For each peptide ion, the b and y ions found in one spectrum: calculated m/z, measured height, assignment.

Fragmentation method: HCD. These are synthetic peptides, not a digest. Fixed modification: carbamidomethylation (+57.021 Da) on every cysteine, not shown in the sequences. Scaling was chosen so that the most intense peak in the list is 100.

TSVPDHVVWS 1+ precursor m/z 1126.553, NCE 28
627.325 | 14.0 <y5>
637.294 | 45.4 <b6>
736.362 | 100.0 <b7>
835.431 | 98.0 <b8>
839.405 | 51.8 <y7>
1021.510 | 47.1 <b9>

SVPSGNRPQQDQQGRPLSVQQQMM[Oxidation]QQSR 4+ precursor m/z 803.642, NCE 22
175.119 | 3.0 <y1>
187.108 | 29.0 <b2>
262.151 | 5.5 <y2>
333.155 | 2.2 <y5²⁺>
390.210 | 3.5 <y3>
398.676 | 5.4 <y6²⁺>
462.705 | 4.2 <y7²⁺>
518.268 | 4.8 <y4>
526.734 | 7.9 <y8²⁺>
590.763 | 4.7 <y9²⁺>
615.982 | 3.5 <b17³⁺>
640.298 | 1.6 <y10²⁺>
665.304 | 13.7 <y5>
796.344 | 23.7 <y6>
895.443 | 2.4 <y15²⁺>
923.469 | 8.5 <b9>
924.403 | 10.4 <y7>
928.784 | 2.4 <y23³⁺>
947.791 | 4.9 <y24³⁺>
976.802 | 8.8 <y25³⁺>
1009.153 | 100.0 <y26³⁺>
1016.520 | 4.1 <b19²⁺>
1051.528 | 7.5 <b10>
1052.461 | 8.8 <y8>
1080.549 | 5.5 <b20²⁺>
1144.578 | 2.6 <b21²⁺>

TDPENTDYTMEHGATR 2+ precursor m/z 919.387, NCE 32
175.119 | 5.5 <y1>
217.082 | 5.8 <b2>
404.225 | 37.1 <y4>
541.284 | 46.8 <y5>
557.220 | 27.7 <b5>
670.327 | 21.3 <y6>
698.302 | 15.9 <y12²⁺>
762.823 | 5.4 <y13²⁺>
801.367 | 27.8 <y7>
811.349 | 100.0 <y14²⁺>
902.415 | 52.2 <y8>
1065.478 | 54.5 <y9>
1180.505 | 44.9 <y10>
1281.553 | 26.5 <y11>
1395.596 | 35.3 <y12>
1524.638 | 6.4 <y13>

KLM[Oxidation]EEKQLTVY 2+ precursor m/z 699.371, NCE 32
182.081 | 88.2 <y1>
242.186 | 29.0 <b2>
281.150 | 87.9 <y2>
382.197 | 11.0 <y3>
389.222 | 40.8 <b3>
452.234 | 58.5 <b7²⁺>
495.281 | 21.1 <y4>
508.776 | 55.4 <b8²⁺>
559.300 | 64.8 <b9²⁺>
608.834 | 86.5 <b10²⁺>
647.307 | 96.5 <b5>
751.435 | 11.7 <y6>
775.402 | 100.0 <b6>
880.477 | 7.9 <y7>
903.460 | 69.4 <b7>
1016.544 | 60.2 <b8>
1117.592 | 13.8 <b9>
1156.555 | 9.2 <y9>

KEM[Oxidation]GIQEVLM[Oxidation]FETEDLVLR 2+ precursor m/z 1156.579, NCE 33
175.119 | 52.9 <y1>
258.145 | 15.3 <b2>
288.203 | 32.2 <y2>
405.180 | 18.0 <b3>
500.355 | 100.0 <y4>
575.286 | 36.0 <b5>
615.382 | 23.4 <y5>
744.425 | 15.6 <y6>
832.387 | 24.8 <b7>
845.473 | 35.4 <y7>
931.455 | 18.7 <b8>
974.515 | 40.8 <y8>
1044.539 | 16.9 <b9>
1121.584 | 72.6 <y9>
1268.619 | 31.7 <y10>
1381.703 | 39.2 <y11>

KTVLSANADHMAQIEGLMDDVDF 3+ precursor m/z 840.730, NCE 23
166.086 | 80.7 <y1>
281.113 | 77.2 <y2>
684.340 | 27.6 <b13²⁺>
740.882 | 25.2 <b14²⁺>
805.404 | 53.6 <b15²⁺>
833.914 | 42.4 <b16²⁺>
890.457 | 100.0 <b17²⁺>
955.977 | 25.5 <b18²⁺>
1013.490 | 15.6 <b19²⁺>
1071.004 | 88.4 <b20²⁺>
1120.538 | 77.0 <b21²⁺>
1178.051 | 43.4 <b22²⁺>

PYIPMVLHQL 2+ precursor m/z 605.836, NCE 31
132.102 | 0.7 <y1>
260.160 | 3.6 <y2>
261.123 | 100.0 <b2>
374.207 | 11.9 <b3>
397.219 | 22.0 <y3>
419.236 | 6.3 <y7²⁺>
471.260 | 1.1 <b4>
475.778 | 1.0 <y8²⁺>
476.260 | 0.9 <b8²⁺>
510.303 | 6.3 <y4>
609.372 | 4.0 <y5>
701.369 | 1.1 <b6>
740.412 | 3.5 <y6>
837.465 | 53.7 <y7>
950.549 | 7.8 <y8>
1113.613 | 2.7 <y9>

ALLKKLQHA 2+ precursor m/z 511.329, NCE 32
185.128 | 65.7 <b2>
227.114 | 62.3 <y2>
298.213 | 11.2 <b3>
355.172 | 11.1 <y3>
362.727 | 20.8 <y6²⁺>
419.269 | 81.1 <y7²⁺>
466.806 | 74.9 <b8²⁺>
468.257 | 24.2 <y4>
475.811 | 100.0 <y8²⁺>
554.402 | 6.2 <b5>
596.352 | 75.9 <y5>
667.487 | 11.1 <b6>
724.446 | 74.3 <y6>
795.545 | 18.1 <b7>
837.531 | 63.5 <y7>
950.615 | 1.8 <y8>

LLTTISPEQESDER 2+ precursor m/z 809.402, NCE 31
175.119 | 16.6 <y1>
227.175 | 36.6 <b2>
304.162 | 30.8 <y2>
328.223 | 10.2 <b3>
429.271 | 10.0 <b4>
495.212 | 8.0 <y8²⁺>
506.221 | 8.3 <y4>
538.728 | 9.4 <y9²⁺>
763.322 | 8.1 <y6>
989.417 | 81.5 <y8>
1076.449 | 100.0 <y9>
1189.533 | 20.9 <y10>
1290.581 | 14.7 <y11>
1391.629 | 15.8 <y12>

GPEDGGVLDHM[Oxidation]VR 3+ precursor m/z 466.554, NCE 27
155.081 | 73.1 <b2>
175.119 | 22.9 <y1>
274.187 | 5.5 <y2>
279.644 | 20.9 <y4²⁺>
284.124 | 23.4 <b3>
337.158 | 8.3 <y5²⁺>
393.700 | 28.6 <y6²⁺>
399.151 | 11.1 <b4>
421.223 | 14.8 <y3>
443.234 | 8.8 <y7²⁺>
471.745 | 20.9 <y8²⁺>
500.256 | 66.9 <y9²⁺>
557.769 | 95.2 <y10²⁺>
558.282 | 100.0 <y4>
622.290 | 91.2 <y11²⁺>
673.309 | 37.1 <y5>
786.393 | 47.6 <y6>